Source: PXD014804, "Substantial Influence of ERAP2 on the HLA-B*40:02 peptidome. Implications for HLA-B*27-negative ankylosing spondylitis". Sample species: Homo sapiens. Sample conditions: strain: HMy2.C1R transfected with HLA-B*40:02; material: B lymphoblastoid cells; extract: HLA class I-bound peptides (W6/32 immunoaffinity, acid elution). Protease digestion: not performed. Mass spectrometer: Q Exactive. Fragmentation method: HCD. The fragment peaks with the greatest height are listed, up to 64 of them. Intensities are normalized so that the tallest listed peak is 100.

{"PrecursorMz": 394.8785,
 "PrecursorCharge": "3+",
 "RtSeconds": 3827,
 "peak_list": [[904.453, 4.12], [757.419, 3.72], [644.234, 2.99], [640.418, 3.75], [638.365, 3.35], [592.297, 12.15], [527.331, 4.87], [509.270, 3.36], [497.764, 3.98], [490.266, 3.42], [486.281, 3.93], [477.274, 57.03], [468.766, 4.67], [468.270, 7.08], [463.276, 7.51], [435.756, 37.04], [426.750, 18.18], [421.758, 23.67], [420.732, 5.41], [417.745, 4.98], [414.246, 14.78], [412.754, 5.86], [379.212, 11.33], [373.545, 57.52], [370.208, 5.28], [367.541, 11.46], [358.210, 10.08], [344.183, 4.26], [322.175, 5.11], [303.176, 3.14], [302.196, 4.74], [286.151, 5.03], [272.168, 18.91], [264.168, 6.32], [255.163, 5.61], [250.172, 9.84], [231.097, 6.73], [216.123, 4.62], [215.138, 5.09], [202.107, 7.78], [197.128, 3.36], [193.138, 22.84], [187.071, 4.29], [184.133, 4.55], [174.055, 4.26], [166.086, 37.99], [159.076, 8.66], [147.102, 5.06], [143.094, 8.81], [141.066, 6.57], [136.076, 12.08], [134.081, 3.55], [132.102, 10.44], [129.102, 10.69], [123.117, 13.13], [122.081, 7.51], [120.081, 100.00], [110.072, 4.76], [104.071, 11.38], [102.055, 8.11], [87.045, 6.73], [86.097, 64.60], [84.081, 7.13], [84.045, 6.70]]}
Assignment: REKLTELM(+15.99)F
Reliability: 99%
PTMs: oxidation on M8
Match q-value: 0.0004
Residues the ladder does not order: R1-E2, T5-E6
Peak identities:
120.081,imm F
86.097,imm L/I
373.545,prec-64^3+
166.086,y1
435.756,b7^2+
426.750,b7-18^2+
414.246,b3
592.297,y5-64
379.212,b6^2+
102.055,imm E
84.081,imm K-17
231.097,TE internal
84.045,imm E-18
264.168,b4^2+
255.163,b4-18^2+
370.208,b6-18^2+
215.138,LT internal
286.151,b2
527.331,b4
344.183,LTE internal
757.419,b6
197.128,LT-18 internal
509.270,b8^2+